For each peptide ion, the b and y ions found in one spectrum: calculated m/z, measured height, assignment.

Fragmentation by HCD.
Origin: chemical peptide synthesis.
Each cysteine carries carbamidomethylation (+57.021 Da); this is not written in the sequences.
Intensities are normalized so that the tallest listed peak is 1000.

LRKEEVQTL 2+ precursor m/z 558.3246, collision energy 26
    peak 132.102 / 66 <y1>
    peak 233.150 / 714 <y2>
    peak 361.208 / 111 <y3>
    peak 378.224 / 63 <b6^2>
    peak 442.253 / 454 <b7^2>
    peak 492.777 / 837 <b8^2>
    peak 501.783 / 203 <y8^2>
    peak 527.330 / 52 <b4>
    peak 656.373 / 182 <b5>
    peak 755.441 / 516 <b6>
    peak 883.500 / 1000 <b7>
    peak 1002.558 / 53 <y8>

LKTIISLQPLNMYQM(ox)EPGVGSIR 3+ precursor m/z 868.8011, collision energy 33
    peak 175.119 / 118 <y1>
    peak 242.186 / 106 <b2>
    peak 288.203 / 33 <y2>
    peak 343.203 / 106 <y7^2>
    peak 343.234 / 33 <b3>
    peak 375.235 / 38 <y3>
    peak 432.257 / 246 <y4>
    peak 449.292 / 12 <b8^2>
    peak 456.318 / 99 <b4>
    peak 481.242 / 16 <y9^2>
    peak 531.325 / 39 <y5>
    peak 545.271 / 20 <y10^2>
    peak 569.402 / 95 <b5>
    peak 588.346 / 110 <y6>
    peak 626.803 / 30 <y11^2>
    peak 656.434 / 50 <b6>
    peak 685.399 / 1000 <y7>
    peak 769.518 / 61 <b7>
    peak 814.442 / 268 <y8>
    peak 854.413 / 48 <y15^2>
    peak 897.577 / 134 <b8>
    peak 961.477 / 244 <y9>
    peak 1089.536 / 168 <y10>
    peak 1107.714 / 33 <b10>
    peak 1221.757 / 34 <b11>
    peak 1252.599 / 113 <y11>
    peak 1352.797 / 40 <b12>
    peak 1383.640 / 44 <y12>
    peak 1497.682 / 46 <y13>
    peak 1707.819 / 15 <y15>

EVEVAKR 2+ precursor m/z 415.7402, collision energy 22
    peak 175.119 / 189 <y1>
    peak 229.118 / 341 <b2>
    peak 301.685 / 336 <y5^2>
    peak 351.219 / 111 <y6^2>
    peak 374.251 / 467 <y3>
    peak 473.319 / 361 <y4>
    peak 602.362 / 1000 <y5>